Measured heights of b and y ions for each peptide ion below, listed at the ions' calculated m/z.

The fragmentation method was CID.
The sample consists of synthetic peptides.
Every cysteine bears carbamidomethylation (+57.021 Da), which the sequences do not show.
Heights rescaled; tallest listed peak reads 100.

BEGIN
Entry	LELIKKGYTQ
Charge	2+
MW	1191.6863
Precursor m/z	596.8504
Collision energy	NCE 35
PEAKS
(243.134,26) "b2",
(248.124,6) "y2",
(298.656,3) "y5^2+",
(299.202,1) "b5^2+",
(356.218,21) "b3",
(362.703,2) "y6^2+",
(411.187,5) "y3",
(419.245,5) "y7^2+",
(468.209,13) "y4",
(469.302,9) "b4",
(473.292,5) "b8^2+",
(475.787,100) "y8^2+",
(523.816,43) "b9^2+",
(540.308,33) "y9^2+",
(724.399,43) "y6",
(725.492,19) "b6",
(782.513,5) "b7",
(837.483,26) "y7",
(945.577,10) "b8",
(950.567,27) "y8",
(1046.625,45) "b9",
(1079.609,1) "y9"
END

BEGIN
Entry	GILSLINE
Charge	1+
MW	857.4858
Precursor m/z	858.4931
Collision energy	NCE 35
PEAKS
(371.229,2) "b4",
(375.187,5) "y3",
(484.313,34) "b5",
(488.271,4) "y4",
(575.304,15) "y5",
(597.397,100) "b6",
(688.388,22) "y6",
(711.440,34) "b7",
(801.472,2) "y7"
END

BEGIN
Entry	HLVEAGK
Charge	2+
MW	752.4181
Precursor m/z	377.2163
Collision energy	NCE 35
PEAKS
(147.113,14) "y1",
(204.134,7) "y2",
(240.134,3) "b4^2+",
(251.150,69) "b2",
(252.145,9) "y5^2+",
(275.171,64) "y3",
(350.219,19) "b3",
(404.214,11) "y4",
(479.261,49) "b4",
(503.282,100) "y5",
(550.298,10) "b5",
(607.320,19) "b6",
(616.366,55) "y6"
END

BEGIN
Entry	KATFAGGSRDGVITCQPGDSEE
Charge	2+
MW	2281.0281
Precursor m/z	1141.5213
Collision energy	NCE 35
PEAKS
(519.293,3) "b5",
(630.838,3) "b13^2+",
(633.236,78) "y6",
(720.367,1) "b8",
(761.295,7) "y7",
(825.357,13) "y15^2+",
(873.933,6) "b17^2+",
(876.469,6) "b9",
(902.444,3) "b18^2+",
(921.325,5) "y8",
(959.957,100) "b19^2+",
(991.496,42) "b10",
(1003.473,9) "b20^2+",
(1022.373,12) "y9",
(1041.955,2) "y20^2+",
(1048.517,4) "b11",
(1067.995,32) "b21^2+",
(1077.474,8) "y21^2+",
(1147.585,11) "b12",
(1234.526,1) "y11",
(1260.670,46) "b13",
(1291.547,14) "y12",
(1361.717,8) "b14",
(1406.574,1) "y13",
(1521.748,9) "b15",
(1562.675,4) "y14",
(1649.806,59) "b16",
(1706.729,3) "y16",
(1763.750,10) "y17",
(1834.787,5) "y18",
(1981.856,2) "y19"
END

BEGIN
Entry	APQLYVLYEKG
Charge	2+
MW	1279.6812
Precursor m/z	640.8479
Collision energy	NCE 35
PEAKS
(204.134,5) "y2",
(297.156,6) "b3",
(333.177,7) "y3",
(410.240,17) "b4",
(496.240,46) "y4",
(556.803,14) "y9^2+",
(573.303,24) "b5",
(603.332,4) "b10^2+",
(605.329,100) "y10^2+",
(609.324,41) "y5",
(672.372,24) "b6",
(708.393,40) "y6",
(785.456,38) "b7",
(871.456,67) "y7",
(948.519,14) "b8",
(984.540,37) "y8",
(1077.562,35) "b9",
(1112.599,25) "y9"
END

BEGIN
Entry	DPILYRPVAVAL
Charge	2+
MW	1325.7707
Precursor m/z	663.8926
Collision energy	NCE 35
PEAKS
(203.139,6) "y2",
(302.207,1) "y3",
(326.171,5) "b3",
(373.245,1) "y4",
(439.255,9) "b4",
(501.311,1) "y9^2+",
(513.293,5) "b9^2+",
(557.853,2) "y10^2+",
(562.827,63) "b10^2+",
(569.366,13) "y6",
(598.345,100) "b11^2+",
(602.318,8) "b5",
(606.379,3) "y11^2+",
(725.467,6) "y7",
(758.420,11) "b6",
(888.530,14) "y8",
(954.541,4) "b8",
(1001.614,7) "y9",
(1025.578,8) "b9",
(1124.646,29) "b10",
(1195.683,2) "b11"
END

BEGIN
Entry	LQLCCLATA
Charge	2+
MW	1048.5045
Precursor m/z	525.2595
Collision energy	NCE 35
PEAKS
(191.103,29) "y2",
(242.150,14) "b2",
(262.140,19) "y3",
(355.234,19) "b3",
(375.224,14) "y4",
(535.254,38) "y5",
(675.295,19) "b5",
(695.285,19) "y6",
(788.379,52) "b6",
(859.416,100) "b7",
(960.464,5) "b8"
END

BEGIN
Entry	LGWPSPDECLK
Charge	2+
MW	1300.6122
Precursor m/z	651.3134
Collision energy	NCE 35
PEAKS
(357.192,20) "b3",
(454.245,3) "b4",
(473.221,19) "y8^2+",
(541.277,3) "b5",
(549.270,2) "y4",
(566.261,39) "y9^2+",
(594.771,1) "y10^2+",
(753.357,1) "b7",
(761.350,9) "y6",
(848.382,7) "y7",
(945.435,100) "y8",
(1155.514,2) "b10"
END